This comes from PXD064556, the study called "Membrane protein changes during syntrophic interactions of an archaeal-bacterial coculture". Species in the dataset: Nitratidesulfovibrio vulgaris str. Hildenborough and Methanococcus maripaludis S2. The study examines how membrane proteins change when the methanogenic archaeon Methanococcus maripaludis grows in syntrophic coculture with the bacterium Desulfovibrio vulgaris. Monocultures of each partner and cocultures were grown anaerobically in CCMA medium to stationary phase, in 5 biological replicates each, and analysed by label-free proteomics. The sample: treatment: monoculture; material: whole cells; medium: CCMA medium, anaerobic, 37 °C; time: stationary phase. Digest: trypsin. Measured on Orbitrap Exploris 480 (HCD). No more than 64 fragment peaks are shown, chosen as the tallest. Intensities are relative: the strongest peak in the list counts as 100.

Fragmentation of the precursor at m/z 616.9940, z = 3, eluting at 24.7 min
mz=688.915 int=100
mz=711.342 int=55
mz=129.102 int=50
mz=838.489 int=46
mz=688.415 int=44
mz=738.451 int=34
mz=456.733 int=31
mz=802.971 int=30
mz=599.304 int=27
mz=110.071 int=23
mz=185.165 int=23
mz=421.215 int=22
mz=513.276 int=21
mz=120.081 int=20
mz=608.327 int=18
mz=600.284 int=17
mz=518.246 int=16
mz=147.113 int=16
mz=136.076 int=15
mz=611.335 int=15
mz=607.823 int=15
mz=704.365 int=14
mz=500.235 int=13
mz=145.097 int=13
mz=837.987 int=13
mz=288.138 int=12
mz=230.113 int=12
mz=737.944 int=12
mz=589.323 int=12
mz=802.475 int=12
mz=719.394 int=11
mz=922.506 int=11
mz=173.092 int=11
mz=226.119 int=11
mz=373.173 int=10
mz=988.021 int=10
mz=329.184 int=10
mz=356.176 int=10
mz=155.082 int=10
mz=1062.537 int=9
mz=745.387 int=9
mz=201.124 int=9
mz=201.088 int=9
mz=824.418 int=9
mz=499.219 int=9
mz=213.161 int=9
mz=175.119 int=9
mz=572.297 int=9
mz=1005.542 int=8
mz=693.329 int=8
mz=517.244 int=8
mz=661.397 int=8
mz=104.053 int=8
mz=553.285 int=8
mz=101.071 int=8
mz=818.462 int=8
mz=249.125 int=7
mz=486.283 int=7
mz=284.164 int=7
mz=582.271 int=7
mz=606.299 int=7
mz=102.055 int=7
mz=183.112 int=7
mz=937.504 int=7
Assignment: KEDAIFHALLPGGSEHK
ID confidence: probable, 90%
Modified residues: none; Molecular formula: C83H129N23O25; Error: +3.9 ppm; Backbone bonds with an ion: 7 of 16; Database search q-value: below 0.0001; Source protein: Anhydromevalonate phosphate decarboxylase (MMP1288, Q6LXR1); Protein's organism: Methanococcus maripaludis
Ion assignments: 711.342: y7, 129.102: y1-H2O, 456.733: b8^2, 110.071: imm(H), 421.215: b7^2, 513.276: b9^2, 120.081: imm(F), 147.113: y1, 704.365: b6, 373.173: b3, 356.176: y7^2, 693.329: y7-H2O, 102.055: imm(E), 937.504: y9